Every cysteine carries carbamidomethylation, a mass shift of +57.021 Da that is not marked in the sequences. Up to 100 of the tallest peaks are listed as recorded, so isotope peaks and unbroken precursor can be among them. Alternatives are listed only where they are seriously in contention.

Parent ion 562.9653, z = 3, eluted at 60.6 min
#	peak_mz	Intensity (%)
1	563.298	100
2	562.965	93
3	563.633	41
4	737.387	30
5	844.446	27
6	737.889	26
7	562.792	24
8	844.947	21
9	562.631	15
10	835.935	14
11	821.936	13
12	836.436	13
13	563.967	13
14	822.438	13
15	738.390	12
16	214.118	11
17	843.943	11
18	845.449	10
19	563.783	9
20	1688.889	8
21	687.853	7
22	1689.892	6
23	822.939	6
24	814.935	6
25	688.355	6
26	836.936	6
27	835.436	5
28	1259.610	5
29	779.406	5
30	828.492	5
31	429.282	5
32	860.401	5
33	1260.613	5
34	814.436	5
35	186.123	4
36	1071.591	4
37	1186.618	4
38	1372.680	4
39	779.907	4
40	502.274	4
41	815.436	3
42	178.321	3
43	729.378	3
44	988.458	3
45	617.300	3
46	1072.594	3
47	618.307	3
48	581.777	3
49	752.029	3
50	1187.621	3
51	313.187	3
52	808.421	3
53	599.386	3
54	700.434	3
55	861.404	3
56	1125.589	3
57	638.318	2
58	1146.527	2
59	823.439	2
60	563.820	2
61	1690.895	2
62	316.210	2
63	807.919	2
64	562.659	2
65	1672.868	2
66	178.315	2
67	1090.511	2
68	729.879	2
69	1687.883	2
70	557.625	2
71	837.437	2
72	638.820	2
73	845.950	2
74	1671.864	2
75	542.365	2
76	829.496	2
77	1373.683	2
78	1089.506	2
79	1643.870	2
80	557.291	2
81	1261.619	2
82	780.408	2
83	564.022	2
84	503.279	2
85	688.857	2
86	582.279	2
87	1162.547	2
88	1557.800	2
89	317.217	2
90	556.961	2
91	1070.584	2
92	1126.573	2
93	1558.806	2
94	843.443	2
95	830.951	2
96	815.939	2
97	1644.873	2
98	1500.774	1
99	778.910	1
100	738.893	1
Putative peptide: NVVVLGTQWGDEGKGK [firm, 99%]
Mods: none | Formula: C74H119N21O24 | Mass error: +0.2 ppm | Intensity explained: 65% | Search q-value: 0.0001
What each peak is:
1162.547: y11
581.777: y11^2
638.318: y12^2 +L
687.853: y13^2 +V
737.387: y14^2 +V
316.210: z3 +KGK
502.274: z5 +EG
617.300: z6 +D
860.401: z8 +WG
988.458: z9 +Q
1089.506: z10 +T
1146.527: z11 +G
1259.610: z12 +L
729.378: z14^2 +VV
778.910: z15^2 +V
214.118: b2 +NV
313.187: b3 +V
429.282: c4
542.365: c5 +L
599.386: c6 +G
700.434: c7 +T
1071.591: c10 +QWG
1186.618: c11 +D
1372.680: c13 +EG
1500.774: c14 +K
1557.800: c15 +G
779.406: c15^2
317.217: z3+H
503.279: z5+H
618.307: z6+H
861.404: z8+H
1090.511: z10+H
1260.613: z12+H
1070.584: c10-H
186.123: a2
556.961: parent-H2O^3
557.291: parent-NH3^3
562.965: parent^3
843.943: parent^2
557.625: parent-NH3^3 iso1
563.298: parent^3 iso1
563.633: parent^3 iso2
563.967: parent^3 iso3
582.279: y11^2 iso1
638.820: y12^2 iso1
688.355: y13^2 iso1
688.857: y13^2 iso2
729.879: z14^2 iso1
737.889: y14^2 iso1
738.390: y14^2 iso2
738.893: y14^2 iso3
779.907: c15^2 iso1
780.408: c15^2 iso2
1072.594: c10 iso1
1187.621: c11 iso1
1261.619: z12+H iso1
1373.683: c13 iso1
1558.806: c15 iso1

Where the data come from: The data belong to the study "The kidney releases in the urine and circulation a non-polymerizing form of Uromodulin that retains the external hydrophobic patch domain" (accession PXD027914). Sample details: organism: Homo sapiens; method: Orbitrap Fusion Lumos, trypsin digest, EThcD. Enzyme used for proteolysis: trypsin. Fragmented by EThcD.